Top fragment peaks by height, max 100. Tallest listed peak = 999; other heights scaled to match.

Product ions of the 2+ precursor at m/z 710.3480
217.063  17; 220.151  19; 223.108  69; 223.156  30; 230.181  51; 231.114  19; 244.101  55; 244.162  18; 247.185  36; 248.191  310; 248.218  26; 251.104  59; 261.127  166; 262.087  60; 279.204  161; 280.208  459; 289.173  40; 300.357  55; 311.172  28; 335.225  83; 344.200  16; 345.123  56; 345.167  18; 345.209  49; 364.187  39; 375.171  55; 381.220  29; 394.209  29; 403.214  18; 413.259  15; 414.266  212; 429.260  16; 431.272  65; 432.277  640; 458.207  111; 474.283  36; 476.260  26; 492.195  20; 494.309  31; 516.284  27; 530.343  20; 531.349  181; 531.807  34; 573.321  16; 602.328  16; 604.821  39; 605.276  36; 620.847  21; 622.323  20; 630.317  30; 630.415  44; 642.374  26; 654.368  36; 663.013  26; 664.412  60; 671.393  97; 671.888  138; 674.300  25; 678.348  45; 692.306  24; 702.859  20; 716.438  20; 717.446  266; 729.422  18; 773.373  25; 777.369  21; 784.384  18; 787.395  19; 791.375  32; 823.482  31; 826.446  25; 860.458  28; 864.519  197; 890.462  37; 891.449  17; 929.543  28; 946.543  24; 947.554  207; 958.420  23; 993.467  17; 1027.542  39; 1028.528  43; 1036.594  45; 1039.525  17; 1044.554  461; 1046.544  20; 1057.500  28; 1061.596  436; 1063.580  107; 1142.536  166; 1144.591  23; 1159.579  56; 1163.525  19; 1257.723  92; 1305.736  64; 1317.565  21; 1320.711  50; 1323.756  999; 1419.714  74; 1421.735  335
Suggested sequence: IM(+15.99)NT(+79.97)FSVVPSPK(+4.03) - 99%
Modified residues: oxidation on M2, phosphorylation on T4 and a SILAC label on K12
Share of listed intensity explained: 42%
Backbone bonds with an ion: 9 of 11
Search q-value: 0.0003
Precursor neutral mass: 1418.681 Da
Fragment annotation: 248.191 = y2, 335.225 = y3, 432.277 = y4, 531.349 = y5, 630.415 = y6, 717.446 = y7, 864.519 = y8, 1159.579 = y10, 261.127 = b2, 375.171 = b3, 230.181 = y2-H2O, 414.266 = y4-H2O, 947.554 = y9-H3PO4, 474.283 = y9-H3PO4^2+, 1061.596 = y10-H3PO4, 1142.536 = y10-NH3, 604.821 = y11-H3PO4^2+, 311.172 = b3-CH4SO, 458.207 = b4-H3PO4, 492.195 = b4-CH4SO, 605.276 = b5-H3PO4, 692.306 = b6-H3PO4, 791.375 = b7-H3PO4, 678.348 = parent-CH4SO^2+, 262.087 = int(M(+15.99)N), 381.220 = int(VPSP)

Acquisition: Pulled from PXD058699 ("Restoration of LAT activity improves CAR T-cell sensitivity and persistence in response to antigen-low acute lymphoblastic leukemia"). Material from Homo sapiens was analysed. The protease here was trypsin. Measured on Q Exactive HF-X. Peaks come from MaxQuant's processed lists, in which most multiply charged fragments are given as 1+.